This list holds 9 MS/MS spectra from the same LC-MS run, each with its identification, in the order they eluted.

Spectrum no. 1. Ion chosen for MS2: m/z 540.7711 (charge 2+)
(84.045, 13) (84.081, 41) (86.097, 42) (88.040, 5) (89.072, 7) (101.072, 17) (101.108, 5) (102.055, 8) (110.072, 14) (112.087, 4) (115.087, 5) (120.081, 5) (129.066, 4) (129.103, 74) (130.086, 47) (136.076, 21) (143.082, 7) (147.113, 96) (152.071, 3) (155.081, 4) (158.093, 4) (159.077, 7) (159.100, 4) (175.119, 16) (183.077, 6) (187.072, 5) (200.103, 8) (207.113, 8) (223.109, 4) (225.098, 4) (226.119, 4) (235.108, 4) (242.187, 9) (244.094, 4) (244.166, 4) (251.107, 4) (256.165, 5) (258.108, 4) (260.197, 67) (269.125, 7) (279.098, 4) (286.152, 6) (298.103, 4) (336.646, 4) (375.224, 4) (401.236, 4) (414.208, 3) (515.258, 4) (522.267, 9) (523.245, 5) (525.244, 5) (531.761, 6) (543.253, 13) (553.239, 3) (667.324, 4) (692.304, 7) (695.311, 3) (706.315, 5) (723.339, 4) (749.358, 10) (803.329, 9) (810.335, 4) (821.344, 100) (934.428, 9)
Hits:
1. ERQEYDLK, 0.99
Modifications: none | Share of listed intensity explained: 77% | Residues the ladder does not order: E1-R2
Assignments:
(84.045, 13)(immonium E-18) (84.081, 41)(immonium K-17) (86.097, 42)(immonium L/I) (88.040, 5)(immonium D) (89.072, 7)(unknown) (101.072, 17)(immonium Q) (101.108, 5)(immonium K) (102.055, 8)(a1) (110.072, 14)(unknown) (112.087, 4)(immonium R-17) (115.087, 5)(unknown) (120.081, 5)(unknown) (129.066, 4)(unknown) (129.103, 74)(y1-18) (130.086, 47)(y1-17) (136.076, 21)(immonium Y) (143.082, 7)(unknown) (147.113, 96)(y1) (152.071, 3)(unknown) (155.081, 4)(unknown) (158.093, 4)(unknown) (159.077, 7)(unknown) (159.100, 4)(unknown) (175.119, 16)(unknown) (183.077, 6)(unknown) (187.072, 5)(unknown) (200.103, 8)(unknown) (207.113, 8)(unknown) (223.109, 4)(unknown) (225.098, 4)(unknown) (226.119, 4)(unknown) (235.108, 4)(unknown) (242.187, 9)(y2-18) (244.094, 4)(unknown) (244.166, 4)(unknown) (251.107, 4)(unknown) (256.165, 5)(unknown) (258.108, 4)(internal QE) (260.197, 67)(y2) (269.125, 7)(b2-17) (279.098, 4)(internal YD) (286.152, 6)(b2) (298.103, 4)(unknown) (336.646, 4)(unknown) (375.224, 4)(y3) (401.236, 4)(unknown) (414.208, 3)(b3) (515.258, 4)(a4) (522.267, 9)(unknown) (523.245, 5)(unknown) (525.244, 5)(b4-18) (531.761, 6)(parent-18^2) (543.253, 13)(b4) (553.239, 3)(unknown) (667.324, 4)(y5) (692.304, 7)(unknown) (695.311, 3)(unknown) (706.315, 5)(b5) (723.339, 4)(unknown) (749.358, 10)(unknown) (803.329, 9)(b6-18) (810.335, 4)(unknown) (821.344, 100)(b6) (934.428, 9)(b7)

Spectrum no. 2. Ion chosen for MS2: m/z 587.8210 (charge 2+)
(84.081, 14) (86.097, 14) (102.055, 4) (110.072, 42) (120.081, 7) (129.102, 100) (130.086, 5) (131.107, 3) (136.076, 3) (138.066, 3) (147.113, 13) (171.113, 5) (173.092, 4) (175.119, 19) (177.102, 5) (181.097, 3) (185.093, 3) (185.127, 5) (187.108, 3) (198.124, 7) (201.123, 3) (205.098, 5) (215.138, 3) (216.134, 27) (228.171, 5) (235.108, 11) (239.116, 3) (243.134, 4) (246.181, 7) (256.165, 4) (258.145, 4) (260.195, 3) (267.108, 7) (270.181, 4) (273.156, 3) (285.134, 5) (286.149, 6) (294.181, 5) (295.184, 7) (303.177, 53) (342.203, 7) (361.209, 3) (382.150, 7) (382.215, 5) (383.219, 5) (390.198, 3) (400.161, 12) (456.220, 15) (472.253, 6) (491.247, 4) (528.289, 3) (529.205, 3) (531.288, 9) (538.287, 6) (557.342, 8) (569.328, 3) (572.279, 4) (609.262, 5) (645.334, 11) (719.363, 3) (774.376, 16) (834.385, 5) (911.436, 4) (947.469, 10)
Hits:
1. VKLDEVTNEK, 0.90
Modifications: none | Share of listed intensity explained: 32% | Source protein: rRNA biogenesis protein RRP5 (let-716, Q18038) | Residues the ladder does not order: E5-V6, N8-E9
Assignments:
(84.081, 14)(immonium K-17) (86.097, 14)(immonium L/I) (102.055, 4)(immonium E) (110.072, 42)(unknown) (120.081, 7)(unknown) (129.102, 100)(y1-18) (130.086, 5)(y1-17) (131.107, 3)(unknown) (136.076, 3)(unknown) (138.066, 3)(unknown) (147.113, 13)(y1) (171.113, 5)(unknown) (173.092, 4)(unknown) (175.119, 19)(unknown) (177.102, 5)(unknown) (181.097, 3)(unknown) (185.093, 3)(unknown) (185.127, 5)(unknown) (187.108, 3)(unknown) (198.124, 7)(unknown) (201.123, 3)(unknown) (205.098, 5)(unknown) (215.138, 3)(unknown) (216.134, 27)(unknown) (228.171, 5)(b2) (235.108, 11)(unknown) (239.116, 3)(unknown) (243.134, 4)(unknown) (246.181, 7)(unknown) (256.165, 4)(unknown) (258.145, 4)(y2-18) (260.195, 3)(unknown) (267.108, 7)(unknown) (270.181, 4)(unknown) (273.156, 3)(unknown) (285.134, 5)(unknown) (286.149, 6)(unknown) (294.181, 5)(unknown) (295.184, 7)(unknown) (303.177, 53)(unknown) (342.203, 7)(unknown) (361.209, 3)(unknown) (382.150, 7)(unknown) (382.215, 5)(unknown) (383.219, 5)(unknown) (390.198, 3)(y3) (400.161, 12)(unknown) (456.220, 15)(unknown) (472.253, 6)(unknown) (491.247, 4)(y4) (528.289, 3)(unknown) (529.205, 3)(unknown) (531.288, 9)(unknown) (538.287, 6)(y9^2) (557.342, 8)(unknown) (569.328, 3)(unknown) (572.279, 4)(unknown) (609.262, 5)(unknown) (645.334, 11)(unknown) (719.363, 3)(y6) (774.376, 16)(unknown) (834.385, 5)(y7) (911.436, 4)(unknown) (947.469, 10)(y8)

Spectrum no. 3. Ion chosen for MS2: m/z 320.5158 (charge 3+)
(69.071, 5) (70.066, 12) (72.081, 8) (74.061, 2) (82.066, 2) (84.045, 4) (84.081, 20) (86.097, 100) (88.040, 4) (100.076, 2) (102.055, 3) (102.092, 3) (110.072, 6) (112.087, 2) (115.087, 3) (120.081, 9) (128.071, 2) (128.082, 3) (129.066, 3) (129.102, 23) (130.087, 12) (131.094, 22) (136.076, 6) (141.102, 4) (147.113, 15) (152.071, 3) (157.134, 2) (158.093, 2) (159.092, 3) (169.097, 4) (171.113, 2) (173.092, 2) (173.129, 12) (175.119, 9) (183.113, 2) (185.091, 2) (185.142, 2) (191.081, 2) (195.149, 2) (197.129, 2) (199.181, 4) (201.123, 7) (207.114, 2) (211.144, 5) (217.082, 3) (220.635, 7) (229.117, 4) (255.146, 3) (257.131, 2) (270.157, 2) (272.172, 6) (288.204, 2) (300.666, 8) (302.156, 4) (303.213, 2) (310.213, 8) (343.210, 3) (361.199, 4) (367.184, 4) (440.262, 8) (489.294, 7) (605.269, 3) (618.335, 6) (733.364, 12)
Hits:
1. IIDEWRK, 0.98
Modifications: none | Share of listed intensity explained: 56% | Source protein: Myosin-4 (unc-54, P02566) | Residues the ladder does not order: none
Assignments:
(69.071, 5)(unknown) (70.066, 12)(unknown) (72.081, 8)(unknown) (74.061, 2)(y1^2) (82.066, 2)(unknown) (84.045, 4)(immonium E-18) (84.081, 20)(immonium K-17) (86.097, 100)(immonium L/I) (88.040, 4)(immonium D) (100.076, 2)(unknown) (102.055, 3)(immonium E) (102.092, 3)(unknown) (110.072, 6)(unknown) (112.087, 2)(immonium R-17) (115.087, 3)(unknown) (120.081, 9)(unknown) (128.071, 2)(unknown) (128.082, 3)(unknown) (129.066, 3)(unknown) (129.102, 23)(y1-18) (130.087, 12)(y1-17) (131.094, 22)(unknown) (136.076, 6)(unknown) (141.102, 4)(unknown) (147.113, 15)(y1) (152.071, 3)(unknown) (157.134, 2)(unknown) (158.093, 2)(unknown) (159.092, 3)(immonium W) (169.097, 4)(unknown) (171.113, 2)(unknown) (173.092, 2)(unknown) (173.129, 12)(unknown) (175.119, 9)(unknown) (183.113, 2)(unknown) (185.091, 2)(unknown) (185.142, 2)(unknown) (191.081, 2)(unknown) (195.149, 2)(unknown) (197.129, 2)(unknown) (199.181, 4)(a2) (201.123, 7)(internal ID-28) (207.114, 2)(unknown) (211.144, 5)(unknown) (217.082, 3)(unknown) (220.635, 7)(unknown) (229.117, 4)(internal ID) (255.146, 3)(unknown) (257.131, 2)(unknown) (270.157, 2)(unknown) (272.172, 6)(unknown) (288.204, 2)(unknown) (300.666, 8)(y4-18^2) (302.156, 4)(unknown) (303.213, 2)(y2) (310.213, 8)(unknown) (343.210, 3)(unknown) (361.199, 4)(unknown) (367.184, 4)(y5^2) (440.262, 8)(unknown) (489.294, 7)(y3) (605.269, 3)(unknown) (618.335, 6)(y4) (733.364, 12)(y5)

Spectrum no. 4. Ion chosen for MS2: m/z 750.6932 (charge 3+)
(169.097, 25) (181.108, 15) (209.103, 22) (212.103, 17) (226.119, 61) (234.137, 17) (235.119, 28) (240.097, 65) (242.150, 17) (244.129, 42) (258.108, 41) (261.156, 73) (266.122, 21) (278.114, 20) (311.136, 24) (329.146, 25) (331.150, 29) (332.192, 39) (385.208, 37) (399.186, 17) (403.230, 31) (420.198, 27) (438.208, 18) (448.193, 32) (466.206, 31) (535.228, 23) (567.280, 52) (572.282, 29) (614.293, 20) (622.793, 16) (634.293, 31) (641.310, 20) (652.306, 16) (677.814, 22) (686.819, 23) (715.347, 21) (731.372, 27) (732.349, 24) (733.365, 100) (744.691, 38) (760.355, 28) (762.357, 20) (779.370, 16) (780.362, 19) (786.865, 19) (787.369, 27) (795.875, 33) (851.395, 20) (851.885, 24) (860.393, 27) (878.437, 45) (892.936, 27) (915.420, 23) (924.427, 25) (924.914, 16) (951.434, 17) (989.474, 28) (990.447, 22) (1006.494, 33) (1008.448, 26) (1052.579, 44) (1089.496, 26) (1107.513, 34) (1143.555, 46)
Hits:
1. EQAHSVQNNVHQFAEQAANK, 0.99
Modifications: none | Share of listed intensity explained: 69% | Source protein: Copine family protein 1 (cpna-1, H2KYS8) | Residues the ladder does not order: E1-Q2, S5-V6, N19-K20
Assignments:
(169.097, 25)(unknown) (181.108, 15)(internal AH-28) (209.103, 22)(internal AH) (212.103, 17)(unknown) (226.119, 61)(unknown) (234.137, 17)(unknown) (235.119, 28)(unknown) (240.097, 65)(b2-18) (242.150, 17)(unknown) (244.129, 42)(y2-17) (258.108, 41)(b2) (261.156, 73)(y2) (266.122, 21)(internal HQ) (278.114, 20)(unknown) (311.136, 24)(b3-18) (329.146, 25)(b3) (331.150, 29)(unknown) (332.192, 39)(y3) (385.208, 37)(unknown) (399.186, 17)(unknown) (403.230, 31)(y4) (420.198, 27)(unknown) (438.208, 18)(a4) (448.193, 32)(b4-18) (466.206, 31)(b4) (535.228, 23)(b5-18) (567.280, 52)(unknown) (572.282, 29)(y10^2) (614.293, 20)(unknown) (622.793, 16)(b11^2) (634.293, 31)(b6-18) (641.310, 20)(y17^3) (652.306, 16)(b6) (677.814, 22)(b12-18^2) (686.819, 23)(b12^2) (715.347, 21)(unknown) (731.372, 27)(y7) (732.349, 24)(unknown) (733.365, 100)(unknown) (744.691, 38)(parent-18^3) (760.355, 28)(b13^2) (762.357, 20)(b7-18) (779.370, 16)(unknown) (780.362, 19)(b7) (786.865, 19)(b14-18^2) (787.369, 27)(b14-17^2) (795.875, 33)(b14^2) (851.395, 20)(b15-18^2) (851.885, 24)(b15-17^2) (860.393, 27)(b15^2) (878.437, 45)(y8) (892.936, 27)(y16^2) (915.420, 23)(b16-18^2) (924.427, 25)(b16^2) (924.914, 16)(unknown) (951.434, 17)(b17-17^2) (989.474, 28)(y9-17) (990.447, 22)(b9-18) (1006.494, 33)(y9) (1008.448, 26)(b9) (1052.579, 44)(unknown) (1089.496, 26)(b10-18) (1107.513, 34)(b10) (1143.555, 46)(y10)

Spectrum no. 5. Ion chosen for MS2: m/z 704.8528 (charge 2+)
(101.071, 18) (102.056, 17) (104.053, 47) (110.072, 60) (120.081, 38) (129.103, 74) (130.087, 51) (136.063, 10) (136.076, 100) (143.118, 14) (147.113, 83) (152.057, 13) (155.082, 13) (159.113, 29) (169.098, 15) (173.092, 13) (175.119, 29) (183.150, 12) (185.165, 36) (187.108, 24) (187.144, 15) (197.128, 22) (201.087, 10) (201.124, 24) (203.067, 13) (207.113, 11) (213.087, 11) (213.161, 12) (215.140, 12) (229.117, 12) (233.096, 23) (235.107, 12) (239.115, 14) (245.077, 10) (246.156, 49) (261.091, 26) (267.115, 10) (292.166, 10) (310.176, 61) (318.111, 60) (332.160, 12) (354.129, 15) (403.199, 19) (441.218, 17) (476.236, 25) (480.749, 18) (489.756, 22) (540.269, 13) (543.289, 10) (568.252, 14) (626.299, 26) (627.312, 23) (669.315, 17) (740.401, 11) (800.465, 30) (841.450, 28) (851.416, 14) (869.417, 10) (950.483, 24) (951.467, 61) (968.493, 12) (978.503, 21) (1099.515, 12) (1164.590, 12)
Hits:
1. MEGIHTLSVMYK, 0.99
Modifications: none | Share of listed intensity explained: 63% | Source protein: Calponin-homology (CH) domain-containing protein (fln-1, U4PBJ9) | Residues the ladder does not order: M1-E2
Assignments:
(101.071, 18)(unknown) (102.056, 17)(immonium E) (104.053, 47)(immonium M) (110.072, 60)(immonium H) (120.081, 38)(unknown) (129.103, 74)(y1-18) (130.087, 51)(y1-17) (136.063, 10)(unknown) (136.076, 100)(immonium Y) (143.118, 14)(unknown) (147.113, 83)(y1) (152.057, 13)(unknown) (155.082, 13)(unknown) (159.113, 29)(internal SV-28) (169.098, 15)(internal SV-18) (173.092, 13)(unknown) (175.119, 29)(unknown) (183.150, 12)(unknown) (185.165, 36)(unknown) (187.108, 24)(internal SV) (187.144, 15)(internal TL-28) (197.128, 22)(internal TL-18) (201.087, 10)(unknown) (201.124, 24)(internal LS) (203.067, 13)(unknown) (207.113, 11)(unknown) (213.087, 11)(unknown) (213.161, 12)(unknown) (215.140, 12)(internal TL) (229.117, 12)(unknown) (233.096, 23)(a2) (235.107, 12)(unknown) (239.115, 14)(internal HT) (245.077, 10)(unknown) (246.156, 49)(unknown) (261.091, 26)(b2) (267.115, 10)(unknown) (292.166, 10)(y2-18) (310.176, 61)(y2) (318.111, 60)(b3) (332.160, 12)(unknown) (354.129, 15)(unknown) (403.199, 19)(unknown) (441.218, 17)(y3) (476.236, 25)(unknown) (480.749, 18)(y8-18^2) (489.756, 22)(y8^2) (540.269, 13)(unknown) (543.289, 10)(unknown) (568.252, 14)(b5) (626.299, 26)(unknown) (627.312, 23)(y5) (669.315, 17)(unknown) (740.401, 11)(y6) (800.465, 30)(unknown) (841.450, 28)(y7) (851.416, 14)(b8-18) (869.417, 10)(b8) (950.483, 24)(b9-18) (951.467, 61)(unknown) (968.493, 12)(b9) (978.503, 21)(y8) (1099.515, 12)(b10) (1164.590, 12)(unknown)

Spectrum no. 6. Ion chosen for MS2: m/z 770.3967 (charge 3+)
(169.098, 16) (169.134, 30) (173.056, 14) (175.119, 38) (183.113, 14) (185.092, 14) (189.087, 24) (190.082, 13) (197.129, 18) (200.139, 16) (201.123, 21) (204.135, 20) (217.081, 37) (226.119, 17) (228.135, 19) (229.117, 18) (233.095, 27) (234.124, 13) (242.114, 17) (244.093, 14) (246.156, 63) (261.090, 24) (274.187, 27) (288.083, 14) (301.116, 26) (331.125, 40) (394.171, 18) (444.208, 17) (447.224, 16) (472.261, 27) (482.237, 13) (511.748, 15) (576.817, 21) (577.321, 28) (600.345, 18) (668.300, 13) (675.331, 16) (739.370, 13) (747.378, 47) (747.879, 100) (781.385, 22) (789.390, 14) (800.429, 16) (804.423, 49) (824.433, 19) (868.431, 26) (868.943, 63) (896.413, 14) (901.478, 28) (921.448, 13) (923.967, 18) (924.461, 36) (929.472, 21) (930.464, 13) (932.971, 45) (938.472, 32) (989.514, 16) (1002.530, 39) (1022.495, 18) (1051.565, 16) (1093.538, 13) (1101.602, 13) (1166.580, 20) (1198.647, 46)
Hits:
1. VAHSSEGLSATAPVTGGDVLVDAR, 0.90
Modifications: none | Share of listed intensity explained: 30% | Source protein: Omega-3 fatty acid desaturase fat-1 (fat-1, Q9NEQ0) | Residues the ladder does not order: V1-S5, E6-G7, A10-A12, G16-V19, L20-D22
Assignments:
(169.098, 16)(unknown) (169.134, 30)(unknown) (173.056, 14)(unknown) (175.119, 38)(y1) (183.113, 14)(unknown) (185.092, 14)(unknown) (189.087, 24)(unknown) (190.082, 13)(unknown) (197.129, 18)(unknown) (200.139, 16)(unknown) (201.123, 21)(unknown) (204.135, 20)(unknown) (217.081, 37)(unknown) (226.119, 17)(unknown) (228.135, 19)(unknown) (229.117, 18)(unknown) (233.095, 27)(unknown) (234.124, 13)(unknown) (242.114, 17)(unknown) (244.093, 14)(unknown) (246.156, 63)(y2) (261.090, 24)(unknown) (274.187, 27)(unknown) (288.083, 14)(unknown) (301.116, 26)(unknown) (331.125, 40)(internal TGGD) (394.171, 18)(unknown) (444.208, 17)(unknown) (447.224, 16)(unknown) (472.261, 27)(unknown) (482.237, 13)(b5) (511.748, 15)(b11-18^2) (576.817, 21)(unknown) (577.321, 28)(unknown) (600.345, 18)(unknown) (668.300, 13)(b7) (675.331, 16)(unknown) (739.370, 13)(unknown) (747.378, 47)(unknown) (747.879, 100)(unknown) (781.385, 22)(b8) (789.390, 14)(unknown) (800.429, 16)(unknown) (804.423, 49)(unknown) (824.433, 19)(unknown) (868.431, 26)(b9) (868.943, 63)(b19^2) (896.413, 14)(unknown) (901.478, 28)(y9) (921.448, 13)(b10-18) (923.967, 18)(unknown) (924.461, 36)(unknown) (929.472, 21)(unknown) (930.464, 13)(unknown) (932.971, 45)(unknown) (938.472, 32)(unknown) (989.514, 16)(unknown) (1002.530, 39)(y10) (1022.495, 18)(b11-18) (1051.565, 16)(unknown) (1093.538, 13)(b12-18) (1101.602, 13)(y11) (1166.580, 20)(unknown) (1198.647, 46)(y12)

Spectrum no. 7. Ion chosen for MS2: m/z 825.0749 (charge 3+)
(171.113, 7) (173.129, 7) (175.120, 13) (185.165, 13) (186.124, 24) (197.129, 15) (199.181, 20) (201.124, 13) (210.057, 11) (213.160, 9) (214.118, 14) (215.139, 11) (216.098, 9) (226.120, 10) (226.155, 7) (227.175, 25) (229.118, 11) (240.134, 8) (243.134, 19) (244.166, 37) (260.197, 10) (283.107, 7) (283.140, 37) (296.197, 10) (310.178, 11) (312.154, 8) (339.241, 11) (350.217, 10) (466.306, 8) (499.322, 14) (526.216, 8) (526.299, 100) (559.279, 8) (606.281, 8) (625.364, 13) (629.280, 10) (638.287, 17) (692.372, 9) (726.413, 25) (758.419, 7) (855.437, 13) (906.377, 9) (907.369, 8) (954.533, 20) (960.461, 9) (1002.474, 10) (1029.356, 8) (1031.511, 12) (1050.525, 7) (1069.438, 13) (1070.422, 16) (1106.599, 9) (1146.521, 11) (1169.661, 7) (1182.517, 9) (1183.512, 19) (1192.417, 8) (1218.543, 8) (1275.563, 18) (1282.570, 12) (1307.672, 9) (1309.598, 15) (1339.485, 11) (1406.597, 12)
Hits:
1. LVHVENYM(+15.99)TDGMLEVTVPGQPK, 0.99
Modifications: oxidation on M8 | Share of listed intensity explained: 42% | Source protein: MOSC domain-containing protein (CELE_F22B8.7, O45394) | Residues the ladder does not order: L1-V2, V4-N6, T9-D10, E14-V15, P18-Q20, P21-K22
Assignments:
(171.113, 7)(unknown) (173.129, 7)(unknown) (175.120, 13)(unknown) (185.165, 13)(a2) (186.124, 24)(unknown) (197.129, 15)(unknown) (199.181, 20)(unknown) (201.124, 13)(unknown) (210.057, 11)(unknown) (213.160, 9)(b2) (214.118, 14)(unknown) (215.139, 11)(unknown) (216.098, 9)(unknown) (226.120, 10)(unknown) (226.155, 7)(y2-18) (227.175, 25)(unknown) (229.118, 11)(unknown) (240.134, 8)(unknown) (243.134, 19)(unknown) (244.166, 37)(y2) (260.197, 10)(unknown) (283.107, 7)(unknown) (283.140, 37)(internal PGQ) (296.197, 10)(unknown) (310.178, 11)(unknown) (312.154, 8)(unknown) (339.241, 11)(unknown) (350.217, 10)(b3) (466.306, 8)(unknown) (499.322, 14)(unknown) (526.216, 8)(unknown) (526.299, 100)(y5) (559.279, 8)(unknown) (606.281, 8)(unknown) (625.364, 13)(y6) (629.280, 10)(b11-18^2) (638.287, 17)(b11^2) (692.372, 9)(b6) (726.413, 25)(y7) (758.419, 7)(unknown) (855.437, 13)(b7) (906.377, 9)(unknown) (907.369, 8)(unknown) (954.533, 20)(y9) (960.461, 9)(unknown) (1002.474, 10)(b8) (1029.356, 8)(unknown) (1031.511, 12)(unknown) (1050.525, 7)(unknown) (1069.438, 13)(unknown) (1070.422, 16)(unknown) (1106.599, 9)(unknown) (1146.521, 11)(unknown) (1169.661, 7)(unknown) (1182.517, 9)(unknown) (1183.512, 19)(unknown) (1192.417, 8)(unknown) (1218.543, 8)(b10) (1275.563, 18)(b11) (1282.570, 12)(unknown) (1307.672, 9)(unknown) (1309.598, 15)(unknown) (1339.485, 11)(unknown) (1406.597, 12)(b12)

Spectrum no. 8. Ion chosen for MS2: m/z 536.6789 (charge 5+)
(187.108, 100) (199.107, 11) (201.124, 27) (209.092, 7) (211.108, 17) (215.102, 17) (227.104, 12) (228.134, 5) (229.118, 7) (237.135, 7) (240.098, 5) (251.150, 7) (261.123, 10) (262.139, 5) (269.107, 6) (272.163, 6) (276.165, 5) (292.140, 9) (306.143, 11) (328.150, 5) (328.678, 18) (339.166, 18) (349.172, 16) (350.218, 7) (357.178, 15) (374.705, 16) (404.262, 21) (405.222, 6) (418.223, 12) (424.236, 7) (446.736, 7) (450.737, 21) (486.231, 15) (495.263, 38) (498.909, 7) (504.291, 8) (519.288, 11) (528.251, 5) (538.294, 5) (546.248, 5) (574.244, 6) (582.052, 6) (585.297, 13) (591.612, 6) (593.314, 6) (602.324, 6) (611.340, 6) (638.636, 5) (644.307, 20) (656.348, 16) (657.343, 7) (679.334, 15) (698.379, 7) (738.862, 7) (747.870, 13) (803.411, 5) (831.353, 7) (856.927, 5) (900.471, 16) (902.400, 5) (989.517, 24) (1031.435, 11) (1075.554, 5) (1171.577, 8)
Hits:
1. EVQPETGIIHVVEQMPGHIVHSDK, 0.99
Modifications: none | Share of listed intensity explained: 38% | Source protein: Putative phospholipase B-like 1 (Y37D8A.2, Q9XWV2) | Residues the ladder does not order: E1-V2, P4-I9, H10-V11, V12-M15, D23-K24
Assignments:
(187.108, 100)(unknown) (199.107, 11)(unknown) (201.124, 27)(a2) (209.092, 7)(unknown) (211.108, 17)(b2-18) (215.102, 17)(unknown) (227.104, 12)(unknown) (228.134, 5)(unknown) (229.118, 7)(b2) (237.135, 7)(unknown) (240.098, 5)(unknown) (251.150, 7)(unknown) (261.123, 10)(unknown) (262.139, 5)(y2) (269.107, 6)(unknown) (272.163, 6)(unknown) (276.165, 5)(unknown) (292.140, 9)(internal PGH) (306.143, 11)(unknown) (328.150, 5)(internal PET) (328.678, 18)(unknown) (339.166, 18)(b3-18) (349.172, 16)(y3) (350.218, 7)(internal IHV) (357.178, 15)(b3) (374.705, 16)(unknown) (404.262, 21)(unknown) (405.222, 6)(internal PGHI) (418.223, 12)(y7^2) (424.236, 7)(unknown) (446.736, 7)(y8^2) (450.737, 21)(unknown) (486.231, 15)(y4) (495.263, 38)(y9^2) (498.909, 7)(unknown) (504.291, 8)(internal PGHIV) (519.288, 11)(unknown) (528.251, 5)(unknown) (538.294, 5)(unknown) (546.248, 5)(unknown) (574.244, 6)(unknown) (582.052, 6)(unknown) (585.297, 13)(y5) (591.612, 6)(unknown) (593.314, 6)(b11-18^2) (602.324, 6)(b11^2) (611.340, 6)(internal PETGII) (638.636, 5)(unknown) (644.307, 20)(unknown) (656.348, 16)(unknown) (657.343, 7)(unknown) (679.334, 15)(unknown) (698.379, 7)(y6) (738.862, 7)(y13^2) (747.870, 13)(unknown) (803.411, 5)(unknown) (831.353, 7)(unknown) (856.927, 5)(y15^2) (900.471, 16)(unknown) (902.400, 5)(unknown) (989.517, 24)(y9) (1031.435, 11)(unknown) (1075.554, 5)(unknown) (1171.577, 8)(unknown)
Likely also present: DVSAFMHWAAEPFHDTRK (4+), giving 215.102 [b2], 404.262 [y3], 519.288 [y4], 656.348 [y5], 803.411 [y6], 900.471 [y7], 1171.577 [y10]

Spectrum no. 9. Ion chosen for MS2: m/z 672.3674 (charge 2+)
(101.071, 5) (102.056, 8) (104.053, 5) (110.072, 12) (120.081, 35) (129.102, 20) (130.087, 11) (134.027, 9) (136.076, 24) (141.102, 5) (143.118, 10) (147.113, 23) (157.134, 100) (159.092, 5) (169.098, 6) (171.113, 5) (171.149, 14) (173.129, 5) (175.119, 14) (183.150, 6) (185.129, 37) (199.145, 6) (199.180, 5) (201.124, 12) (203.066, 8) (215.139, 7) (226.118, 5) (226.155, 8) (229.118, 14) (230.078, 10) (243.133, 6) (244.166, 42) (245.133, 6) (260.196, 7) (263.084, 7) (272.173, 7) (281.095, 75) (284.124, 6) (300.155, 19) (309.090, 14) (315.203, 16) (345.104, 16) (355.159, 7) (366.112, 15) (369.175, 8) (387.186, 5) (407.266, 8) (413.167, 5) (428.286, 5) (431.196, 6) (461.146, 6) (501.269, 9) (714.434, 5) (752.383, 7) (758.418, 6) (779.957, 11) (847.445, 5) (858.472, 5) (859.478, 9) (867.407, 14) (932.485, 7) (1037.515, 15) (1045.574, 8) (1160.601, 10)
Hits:
1. AIDSVDLAMLAPK, 0.99
Modifications: none | Share of listed intensity explained: 37% | Source protein: Coiled-coil domain-containing protein 12 (ccdc-12, Q95XJ1) | Residues the ladder does not order: A1-I2, D6-M9
Assignments:
(101.071, 5)(unknown) (102.056, 8)(unknown) (104.053, 5)(immonium M) (110.072, 12)(unknown) (120.081, 35)(unknown) (129.102, 20)(y1-18) (130.087, 11)(y1-17) (134.027, 9)(unknown) (136.076, 24)(unknown) (141.102, 5)(unknown) (143.118, 10)(unknown) (147.113, 23)(y1) (157.134, 100)(a2) (159.092, 5)(unknown) (169.098, 6)(unknown) (171.113, 5)(unknown) (171.149, 14)(unknown) (173.129, 5)(unknown) (175.119, 14)(unknown) (183.150, 6)(unknown) (185.129, 37)(b2) (199.145, 6)(unknown) (199.180, 5)(unknown) (201.124, 12)(unknown) (203.066, 8)(unknown) (215.139, 7)(unknown) (226.118, 5)(unknown) (226.155, 8)(y2-18) (229.118, 14)(unknown) (230.078, 10)(unknown) (243.133, 6)(unknown) (244.166, 42)(y2) (245.133, 6)(unknown) (260.196, 7)(unknown) (263.084, 7)(unknown) (272.173, 7)(unknown) (281.095, 75)(unknown) (284.124, 6)(unknown) (300.155, 19)(b3) (309.090, 14)(unknown) (315.203, 16)(y3) (345.104, 16)(unknown) (355.159, 7)(unknown) (366.112, 15)(unknown) (369.175, 8)(b4-18) (387.186, 5)(b4) (407.266, 8)(unknown) (413.167, 5)(unknown) (428.286, 5)(y4) (431.196, 6)(internal DLAM) (461.146, 6)(unknown) (501.269, 9)(unknown) (714.434, 5)(unknown) (752.383, 7)(unknown) (758.418, 6)(unknown) (779.957, 11)(unknown) (847.445, 5)(unknown) (858.472, 5)(y8) (859.478, 9)(unknown) (867.407, 14)(unknown) (932.485, 7)(unknown) (1037.515, 15)(unknown) (1045.574, 8)(unknown) (1160.601, 10)(unknown)

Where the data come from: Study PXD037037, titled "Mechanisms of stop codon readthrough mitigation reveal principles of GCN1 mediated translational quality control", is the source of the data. The study covers Caenorhabditis elegans and Homo sapiens. The enzyme used for digestion was trypsin. Instrument = Q Exactive HF; fragmentation = HCD.